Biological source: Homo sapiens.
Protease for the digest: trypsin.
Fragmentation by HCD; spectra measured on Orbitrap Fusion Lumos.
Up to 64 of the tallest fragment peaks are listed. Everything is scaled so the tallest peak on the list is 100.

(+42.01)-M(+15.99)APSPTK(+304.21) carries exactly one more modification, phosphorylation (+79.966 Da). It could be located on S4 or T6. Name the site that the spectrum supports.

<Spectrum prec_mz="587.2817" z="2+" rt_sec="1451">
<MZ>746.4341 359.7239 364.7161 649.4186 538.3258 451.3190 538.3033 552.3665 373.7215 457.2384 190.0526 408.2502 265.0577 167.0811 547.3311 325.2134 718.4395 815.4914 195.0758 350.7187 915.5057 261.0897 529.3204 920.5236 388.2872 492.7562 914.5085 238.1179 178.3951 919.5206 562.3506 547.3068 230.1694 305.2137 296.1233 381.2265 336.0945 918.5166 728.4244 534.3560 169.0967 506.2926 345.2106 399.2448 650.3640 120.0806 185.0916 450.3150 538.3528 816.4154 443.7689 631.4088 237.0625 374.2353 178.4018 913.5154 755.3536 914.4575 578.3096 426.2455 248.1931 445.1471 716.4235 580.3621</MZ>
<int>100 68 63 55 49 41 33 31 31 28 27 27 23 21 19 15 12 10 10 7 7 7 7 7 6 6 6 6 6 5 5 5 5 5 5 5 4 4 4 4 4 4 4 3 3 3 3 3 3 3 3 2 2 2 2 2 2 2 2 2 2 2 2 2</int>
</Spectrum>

y2 at 552.3665 and y3 at 649.4186: consistent with S4, not with T6. Result: site S4, (+42.01)-M(+15.99)APS(+79.97)PTK(+304.21).

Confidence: very high
Peak identities: b1 (190.0526); b2 (261.0897); cleaved tag (305.2137); internal-APS(+79.97) (336.0945); y4-H3PO4²⁺ (359.7239); y5-H3PO4²⁺ (408.2502); y6-H3PO4²⁺ (443.7689); y1 (451.3190); y5²⁺ (457.2384); y6²⁺ (492.7562); y2-H2O (534.3560); y2 (552.3665); y3-H2O (631.4088); y3 (649.4186); y4-H3PO4 (718.4395); y5-H3PO4 (815.4914); y4 (816.4154)